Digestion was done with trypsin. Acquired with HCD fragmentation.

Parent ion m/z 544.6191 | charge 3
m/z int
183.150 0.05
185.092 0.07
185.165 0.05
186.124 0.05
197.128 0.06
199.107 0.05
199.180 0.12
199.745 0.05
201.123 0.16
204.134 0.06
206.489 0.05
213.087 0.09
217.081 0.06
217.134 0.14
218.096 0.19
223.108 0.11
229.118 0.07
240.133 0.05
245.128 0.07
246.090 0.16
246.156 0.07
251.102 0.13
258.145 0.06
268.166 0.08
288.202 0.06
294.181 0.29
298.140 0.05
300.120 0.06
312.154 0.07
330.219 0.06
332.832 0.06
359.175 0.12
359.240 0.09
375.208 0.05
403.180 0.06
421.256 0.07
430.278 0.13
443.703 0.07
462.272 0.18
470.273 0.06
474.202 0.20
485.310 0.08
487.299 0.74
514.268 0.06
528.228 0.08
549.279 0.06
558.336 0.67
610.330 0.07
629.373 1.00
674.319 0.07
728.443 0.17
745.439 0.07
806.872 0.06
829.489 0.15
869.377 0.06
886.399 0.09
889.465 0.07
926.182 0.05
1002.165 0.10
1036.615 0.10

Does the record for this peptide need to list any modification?
No reportable modification.

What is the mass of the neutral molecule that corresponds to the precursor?
1630.835 Da. Working: subtract the proton mass 1.00728 from the m/z, then multiply by 3.

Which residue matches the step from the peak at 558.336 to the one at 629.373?
gap=71.037; residue=alanine (A); residue mass=71.037

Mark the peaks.
246.156 [y2] | 359.240 [y3] | 430.278 [y4] | 487.299 [y5] | 558.336 [y6] | 629.373 [y7] | 728.443 [y8] | 829.489 [y9] | 246.090 [b2] | 359.175 [b3] | 474.202 [b4] | 674.319 [b6] | 470.273 [y5-NH3] | 886.399 [b8-H2O] | 218.096 [a2] | 201.123 [int. LS] | 217.081 [int. SE] | 229.118 [int. LD]

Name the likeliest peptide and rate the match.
{"NMLDLSETVAAGALAR": "confident"}